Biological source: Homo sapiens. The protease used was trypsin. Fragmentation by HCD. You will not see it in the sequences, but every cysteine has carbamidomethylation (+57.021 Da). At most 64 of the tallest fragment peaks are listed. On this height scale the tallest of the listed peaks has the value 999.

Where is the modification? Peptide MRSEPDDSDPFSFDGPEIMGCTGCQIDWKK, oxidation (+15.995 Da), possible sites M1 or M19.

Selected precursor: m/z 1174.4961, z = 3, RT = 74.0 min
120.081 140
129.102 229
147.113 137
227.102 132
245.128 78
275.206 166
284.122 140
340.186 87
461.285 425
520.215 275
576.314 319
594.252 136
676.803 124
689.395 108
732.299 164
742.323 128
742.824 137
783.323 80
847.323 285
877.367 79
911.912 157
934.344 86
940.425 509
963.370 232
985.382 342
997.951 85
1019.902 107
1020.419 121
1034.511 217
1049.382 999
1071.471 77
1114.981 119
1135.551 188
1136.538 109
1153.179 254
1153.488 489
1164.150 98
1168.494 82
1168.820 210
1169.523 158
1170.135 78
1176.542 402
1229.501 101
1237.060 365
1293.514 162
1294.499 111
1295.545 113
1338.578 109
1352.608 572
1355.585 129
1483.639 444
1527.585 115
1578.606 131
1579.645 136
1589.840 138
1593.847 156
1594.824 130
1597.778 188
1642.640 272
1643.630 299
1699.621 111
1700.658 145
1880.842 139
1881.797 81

The peptide is M[Oxidation]RSEPDDSDPFSFDGPEIMGCTGCQIDWKK, with the modification on M1. The site that agrees with y(16)++ at 940.425, b(9) at 1049.382 and y(12) at 1483.639 is M1 and not M19.

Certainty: almost certain
Assignments: immonium F at 120.08, y(1)-H2O at 129.10, y(1) at 147.11, int(EP) at 227.10, int(PF) at 245.13, y(2) at 275.21, int(GPE) at 284.12, int(PEI) at 340.19, y(3) at 461.29, b(4) at 520.22, y(4) at 576.31, int(PFSFD) at 594.25, y(11)++ at 676.80, y(5) at 689.40, b(6) at 732.30, y(12)++ at 742.32, y(12)++ 13C at 742.82, b(7)-CH4SO at 783.32, b(7) at 847.32, y(15)++ at 911.91, b(8) at 934.34, y(16)++ at 940.43, b(17)++ at 963.37, b(9)-CH4SO at 985.38, y(17)++ at 997.95, b(18)++ at 1019.90, y(8) at 1034.51, b(9) at 1049.38, y(18)++ at 1071.47, y(19)++ at 1114.98, y(9) at 1135.55, precursor-H2O+++ at 1168.49, precursor-NH3+++ at 1168.82, b(11)-CH4SO at 1229.50, y(21)++ at 1237.06, b(11) at 1293.51, y(11) at 1352.61, y(12) at 1483.64, b(13) at 1527.59, b(14) at 1642.64, b(14) 13C at 1643.63, b(15) at 1699.62